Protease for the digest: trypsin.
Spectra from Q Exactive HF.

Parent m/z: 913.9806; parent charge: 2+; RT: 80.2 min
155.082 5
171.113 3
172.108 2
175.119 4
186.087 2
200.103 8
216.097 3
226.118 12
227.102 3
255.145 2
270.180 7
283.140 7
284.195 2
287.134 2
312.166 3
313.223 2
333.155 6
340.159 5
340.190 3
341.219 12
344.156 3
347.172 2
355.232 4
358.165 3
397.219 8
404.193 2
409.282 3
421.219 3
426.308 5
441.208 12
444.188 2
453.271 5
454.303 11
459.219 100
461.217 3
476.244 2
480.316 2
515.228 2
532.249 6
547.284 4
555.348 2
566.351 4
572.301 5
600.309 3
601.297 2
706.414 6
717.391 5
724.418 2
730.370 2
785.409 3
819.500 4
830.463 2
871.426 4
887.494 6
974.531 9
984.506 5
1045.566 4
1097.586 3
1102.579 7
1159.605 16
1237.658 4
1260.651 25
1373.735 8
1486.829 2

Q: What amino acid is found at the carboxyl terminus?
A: Residue: threonine (T).

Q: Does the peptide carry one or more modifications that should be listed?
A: No, none to report.

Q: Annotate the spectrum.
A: 155.082: int. PG | 171.113: int. IG | 172.108: a2 | 186.087: int. GQ | 200.103: b2 | 216.097: y3-18 | 226.118: int. QP | 227.102: int. PE | 283.140: int. GQP | 284.195: int. LIG | 287.134: y4-18 | 333.155: int. QFG | 340.159: int. PGAGG | 344.156: y5-18 | 347.172: b3 | 404.193: b4 | 441.208: y6-18 | 453.271: int. PEIL | 459.219: y6 | 515.228: b5-17 | 532.249: b5 | 566.351: int. PEILI | 572.301: y7 | 730.370: y9 | 871.426: b8 | 984.506: b9 | 1097.586: b10 | 1237.658: b12-18

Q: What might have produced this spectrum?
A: AQFGQPEILIGTIPGAGGT
Posterior probability: 0.99
Runners-up: none in contention

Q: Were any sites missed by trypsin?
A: No, none.

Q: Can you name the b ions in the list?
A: b2, b3, b4, b5, b8, b9 and b10.

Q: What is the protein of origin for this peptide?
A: Enoyl-CoA hydratase, mitochondrial (ECHS1, Q58DM8), residues 158 to 176; it is shared, with other genes numbering 1.